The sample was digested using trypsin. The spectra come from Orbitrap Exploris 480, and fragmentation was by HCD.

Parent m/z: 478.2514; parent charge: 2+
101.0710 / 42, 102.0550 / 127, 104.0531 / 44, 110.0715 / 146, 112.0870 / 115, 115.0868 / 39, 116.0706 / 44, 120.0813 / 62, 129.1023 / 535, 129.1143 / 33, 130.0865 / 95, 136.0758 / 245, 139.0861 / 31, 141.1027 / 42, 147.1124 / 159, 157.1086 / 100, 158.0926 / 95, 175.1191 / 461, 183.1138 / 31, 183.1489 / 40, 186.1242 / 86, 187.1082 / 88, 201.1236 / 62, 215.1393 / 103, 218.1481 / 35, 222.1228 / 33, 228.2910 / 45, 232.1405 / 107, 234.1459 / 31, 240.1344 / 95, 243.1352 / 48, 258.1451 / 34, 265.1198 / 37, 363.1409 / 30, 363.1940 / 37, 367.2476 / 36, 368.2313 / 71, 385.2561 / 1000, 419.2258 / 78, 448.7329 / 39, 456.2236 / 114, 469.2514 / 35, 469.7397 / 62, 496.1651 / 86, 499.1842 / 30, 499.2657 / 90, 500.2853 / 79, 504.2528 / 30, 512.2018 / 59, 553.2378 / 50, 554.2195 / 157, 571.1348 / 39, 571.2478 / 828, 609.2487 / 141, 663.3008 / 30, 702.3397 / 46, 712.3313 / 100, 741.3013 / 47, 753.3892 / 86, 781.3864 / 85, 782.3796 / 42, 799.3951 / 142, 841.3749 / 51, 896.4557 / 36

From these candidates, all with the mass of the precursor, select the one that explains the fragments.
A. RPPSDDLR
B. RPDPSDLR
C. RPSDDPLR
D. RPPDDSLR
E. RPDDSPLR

Chosen: C (RPSDDPLR). Ion matches (b and y): 4 for A, 4 for B, 8 for C, 4 for D and 6 for E.

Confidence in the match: 99%
Annotation:
ion	m/z
immonium R-NH3	112.0870
a1	129.1143
y1-H2O	157.1086
y1-NH3	158.0926
y1	175.1191
y3-H2O	367.2476
y3-NH3	368.2313
y3	385.2561
b4	456.2236
prec-H2O^2+	469.2514
prec-NH3^2+	469.7397
y4	500.2853
internal PSDDP	512.2018
b5-H2O	553.2378
b5-NH3	554.2195
b5	571.2478
y6	702.3397
a7	753.3892
b7	781.3864
y7	799.3951